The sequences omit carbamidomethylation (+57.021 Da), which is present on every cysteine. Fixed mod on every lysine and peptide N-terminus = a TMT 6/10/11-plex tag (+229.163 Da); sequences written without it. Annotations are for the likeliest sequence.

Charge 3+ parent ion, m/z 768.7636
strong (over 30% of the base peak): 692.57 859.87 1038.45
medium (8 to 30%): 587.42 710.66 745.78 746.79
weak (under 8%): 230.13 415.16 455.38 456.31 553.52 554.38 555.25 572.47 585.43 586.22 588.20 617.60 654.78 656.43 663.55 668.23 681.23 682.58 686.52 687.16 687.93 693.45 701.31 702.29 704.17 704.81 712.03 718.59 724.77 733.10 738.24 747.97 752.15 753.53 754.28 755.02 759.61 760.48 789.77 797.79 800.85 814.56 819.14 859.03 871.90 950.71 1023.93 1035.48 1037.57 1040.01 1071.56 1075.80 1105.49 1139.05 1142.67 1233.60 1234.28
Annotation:
| m/z | ion |
|---|---|
| 230.13 | y2 +PN |
| 587.42 | y3 +K |
| 686.52 | y4 +V |
| 814.56 | y5 +Q |
| 1071.56 | y7 +WA |
| 572.47 | b3 +TQL |
| 553.52 | b7(2+) |
| 1233.60 | b8 +Q |
| 617.60 | b8(2+) |
| 710.66 | b9(2+) +W |
| 745.78 | b10(2+) +A |
| 859.87 | b12(2+) +QV |
| 1038.45 | b13(2+) +K |
Rank 1: TQLEQLYQWAQVKPN
Reliability: 0.99
Modified residues: only the fixed ones
Chemical formula: C100[13C]8H168N24[15N]2O29
Monoisotopic mass: 2303.2680 Da
Error: +0.4 ppm
Explained intensity: 55%
Cleavages seen: 8 of 14
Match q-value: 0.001
Neutral mass: 2303.269 Da
Order not fixed by the main ion series: T1-L3, E4-Y7, P14-N15

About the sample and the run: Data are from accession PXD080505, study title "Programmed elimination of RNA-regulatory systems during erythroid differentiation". Species in the dataset: Homo sapiens and Mus musculus. Conditions of this sample: material: sorted blood reticulocytes; method: TMT multiplexed, SPS-MS3 with FAIMS; fraction: BPRP fraction 05. Proteins were subjected to digestion with trypsin. Ion dissociation was performed by CID. Fragment m/z values are accurate only to about 0.5.